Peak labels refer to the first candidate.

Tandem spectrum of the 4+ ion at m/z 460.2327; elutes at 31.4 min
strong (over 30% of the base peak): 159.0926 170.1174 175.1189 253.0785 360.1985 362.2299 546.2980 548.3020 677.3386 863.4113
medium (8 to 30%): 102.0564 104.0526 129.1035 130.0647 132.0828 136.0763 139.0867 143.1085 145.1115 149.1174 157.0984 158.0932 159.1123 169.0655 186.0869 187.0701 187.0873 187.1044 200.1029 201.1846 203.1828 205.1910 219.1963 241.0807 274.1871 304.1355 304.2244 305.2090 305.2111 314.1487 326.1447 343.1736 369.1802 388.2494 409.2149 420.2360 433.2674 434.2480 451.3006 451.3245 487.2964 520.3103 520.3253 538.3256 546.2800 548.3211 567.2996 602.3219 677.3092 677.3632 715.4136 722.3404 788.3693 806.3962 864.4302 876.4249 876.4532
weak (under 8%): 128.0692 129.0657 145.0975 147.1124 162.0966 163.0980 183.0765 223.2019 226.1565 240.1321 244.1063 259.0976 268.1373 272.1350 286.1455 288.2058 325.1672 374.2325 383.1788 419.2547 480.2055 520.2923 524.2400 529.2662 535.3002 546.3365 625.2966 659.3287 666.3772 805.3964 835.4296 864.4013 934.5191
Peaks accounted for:
mz,ion
175.1189,y1 +R
360.1985,y3 +GQ
546.2980,y5 +SV
677.3386,y6 +M
805.3964,y7 +Q
876.4249,y8 +A
362.2299,b1 +[iTRAQ8plex]-G
677.3632,b3 +WE
806.3962,b4 +E
863.4113,b5 +G
158.0932,y1-NH3
286.1455,y2-NH3
343.1736,y3-NH3
529.2662,y5-NH3
659.3287,y6-H2O
788.3693,y7-NH3
520.3253,a2
104.0526,imm M
159.0926,imm W
305.2111,intact tag
Peptide: [iTRAQ8plex]-GWEEGVAQMSVGQR
How sure: near certain
Other candidates: none found
Chemical formula: C71[13C]7H124N23[15N]O25S; Monoisotopic mass: 1836.9095 Da; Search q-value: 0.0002; Order not shown by the fragments: W2-E3, S10-V11, G12-Q13

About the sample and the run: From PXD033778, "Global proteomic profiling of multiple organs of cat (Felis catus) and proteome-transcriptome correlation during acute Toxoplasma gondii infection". The biological source of the sample is Felis catus. Conditions of this sample: time: 7 days post-infection. Protein cleavage by trypsin. Acquired on TripleTOF 5600.